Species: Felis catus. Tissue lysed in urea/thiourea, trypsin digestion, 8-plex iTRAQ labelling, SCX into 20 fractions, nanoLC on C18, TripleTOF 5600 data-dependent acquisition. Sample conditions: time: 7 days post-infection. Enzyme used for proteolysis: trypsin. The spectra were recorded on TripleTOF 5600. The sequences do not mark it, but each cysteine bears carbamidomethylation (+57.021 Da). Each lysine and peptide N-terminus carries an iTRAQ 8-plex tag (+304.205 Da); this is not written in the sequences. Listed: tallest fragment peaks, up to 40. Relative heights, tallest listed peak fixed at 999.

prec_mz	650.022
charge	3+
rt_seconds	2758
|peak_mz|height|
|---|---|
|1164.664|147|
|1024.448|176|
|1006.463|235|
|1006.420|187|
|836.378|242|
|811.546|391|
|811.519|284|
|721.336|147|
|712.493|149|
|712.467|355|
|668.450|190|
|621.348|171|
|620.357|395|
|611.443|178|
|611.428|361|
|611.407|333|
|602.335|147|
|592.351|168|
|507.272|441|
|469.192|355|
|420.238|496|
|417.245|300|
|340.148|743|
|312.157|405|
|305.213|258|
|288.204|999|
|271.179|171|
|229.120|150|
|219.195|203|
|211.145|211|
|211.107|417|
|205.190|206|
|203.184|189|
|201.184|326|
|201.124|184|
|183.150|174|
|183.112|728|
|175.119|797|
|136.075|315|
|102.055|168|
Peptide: WDDDSTIVTPIILR (secure, 98%)
Calculated mass: 1947.0620 Da | Share of listed intensity explained: 31% | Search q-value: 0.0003 | Organism: Felis catus | Precursor neutral mass: 1947.044 Da | Stretches of unproven order: W1-D3, S5-T6, P10-I12
Annotation:
* 175.119 = y1
* 288.204 = y2
* 611.428 = y5
* 712.467 = y6
* 811.546 = y7
* 721.336 = b3
* 836.378 = b4
* 1024.448 = b6
* 271.179 = y2-NH3
* 305.213 = whole tag